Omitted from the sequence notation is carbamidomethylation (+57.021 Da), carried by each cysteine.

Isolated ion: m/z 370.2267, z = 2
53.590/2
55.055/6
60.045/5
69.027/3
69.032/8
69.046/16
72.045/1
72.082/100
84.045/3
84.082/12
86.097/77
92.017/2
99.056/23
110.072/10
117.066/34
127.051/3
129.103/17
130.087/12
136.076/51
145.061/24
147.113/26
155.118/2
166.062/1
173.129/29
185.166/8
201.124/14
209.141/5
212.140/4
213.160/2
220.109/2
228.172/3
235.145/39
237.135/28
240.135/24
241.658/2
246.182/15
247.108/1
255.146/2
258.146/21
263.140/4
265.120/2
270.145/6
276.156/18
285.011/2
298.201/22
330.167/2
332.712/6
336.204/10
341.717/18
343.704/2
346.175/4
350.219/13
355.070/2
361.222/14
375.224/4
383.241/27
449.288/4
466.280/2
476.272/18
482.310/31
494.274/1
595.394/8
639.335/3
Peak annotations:
147.113 → y(1)
246.182 → y(2)
383.241 → y(3)
482.310 → y(4)
241.658 → y(4)++
595.394 → y(5)
298.201 → y(5)++
341.717 → y(6)++
145.061 → b(2)
258.146 → b(3)
494.274 → b(5)
129.103 → y(1)-H2O
130.087 → y(1)-NH3
228.172 → y(2)-H2O
332.712 → y(6)-H2O++
127.051 → b(2)-H2O
240.135 → b(3)-H2O
117.066 → a(2)
466.280 → a(5)
361.222 → parent-H2O++
173.129 → int(SL-CO)
185.166 → int(LV-CO)
201.124 → int(SL)
209.141 → int(VH-CO)
213.160 → int(LV)
237.135 → int(VH)
336.204 → int(VHV)
350.219 → int(LVH)
449.288 → int(LVHV)
60.045 → immonium S
72.082 → immonium V
84.082 → immonium K-NH3
86.097 → immonium L/I
110.072 → immonium H
Proposed sequence: GSLVHVK
ID confidence: very strong
Mods: none; Elemental formula: C33H58N10O9; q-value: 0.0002

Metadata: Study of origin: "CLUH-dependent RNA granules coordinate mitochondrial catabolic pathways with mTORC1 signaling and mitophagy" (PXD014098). Sample from Mus musculus. Sample details: material: primary hepatocytes; genotype: liver-specific Cluh knockout. The protease here was trypsin. The peptide ions were fragmented by HCD; the mass spectrometer was Q Exactive.